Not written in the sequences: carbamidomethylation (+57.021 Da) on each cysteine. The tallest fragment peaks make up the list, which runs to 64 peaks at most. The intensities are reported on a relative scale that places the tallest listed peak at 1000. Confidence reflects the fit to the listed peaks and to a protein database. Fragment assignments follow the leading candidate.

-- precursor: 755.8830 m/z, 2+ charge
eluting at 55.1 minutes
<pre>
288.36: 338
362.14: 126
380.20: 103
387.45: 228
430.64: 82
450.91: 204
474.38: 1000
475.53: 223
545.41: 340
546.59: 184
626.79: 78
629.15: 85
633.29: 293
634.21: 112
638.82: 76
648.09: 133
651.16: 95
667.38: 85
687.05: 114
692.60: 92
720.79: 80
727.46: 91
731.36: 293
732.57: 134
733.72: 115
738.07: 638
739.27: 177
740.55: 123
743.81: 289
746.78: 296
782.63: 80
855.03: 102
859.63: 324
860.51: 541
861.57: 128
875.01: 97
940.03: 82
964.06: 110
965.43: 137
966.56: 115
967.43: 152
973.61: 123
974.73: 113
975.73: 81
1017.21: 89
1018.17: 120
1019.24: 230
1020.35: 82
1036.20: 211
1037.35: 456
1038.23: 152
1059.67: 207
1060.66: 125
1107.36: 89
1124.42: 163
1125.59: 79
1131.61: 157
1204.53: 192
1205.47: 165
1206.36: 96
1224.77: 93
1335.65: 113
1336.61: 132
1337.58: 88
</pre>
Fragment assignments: [(288.36, "y2 +LR"), (387.45, "y3 +V"), (474.38, "y4 +S"), (545.41, "y5 +A"), (731.36, "y6 +W"), (860.51, "y7 +Q(+0.98)"), (973.61, "y8 +I"), (1131.61, "y10 +AS"), (648.09, "y11²⁺ +Y"), (380.20, "b3 +DTY"), (651.16, "b6 +ASI"), (1037.35, "b9 +Q(+0.98)WA"), (1124.42, "b10 +S"), (1336.61, "b12 +VL"), (638.82, "y11-H2O²⁺"), (362.14, "b3-H2O"), (633.29, "b6-H2O"), (746.78, "p-H2O²⁺"), (475.53, "y4+i"), (634.21, "b6-H2O+i"), (861.57, "y7+i"), (1038.23, "b9+i"), (1125.59, "b10+i"), (1337.58, "b12+i")]
Potential peptides:
1) DTYASIQ(+0.98)WASVLR - highly likely
Calculated mass: 1509.7464 Da; Explained intensity: 50%

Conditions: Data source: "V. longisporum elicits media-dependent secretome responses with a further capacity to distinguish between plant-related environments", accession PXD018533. Sample organism: Verticillium longisporum. Conditions of this sample: strain: Vl43; material: culture supernatant (exoproteome); medium: simulated xylem medium; time: 4 days in test medium after 4 days pre-culture. The enzyme used for digestion was trypsin. Fragmentation by CID; spectra measured on LTQ Orbitrap Velos. MS2 resolution: low (0.5 m/z tolerance).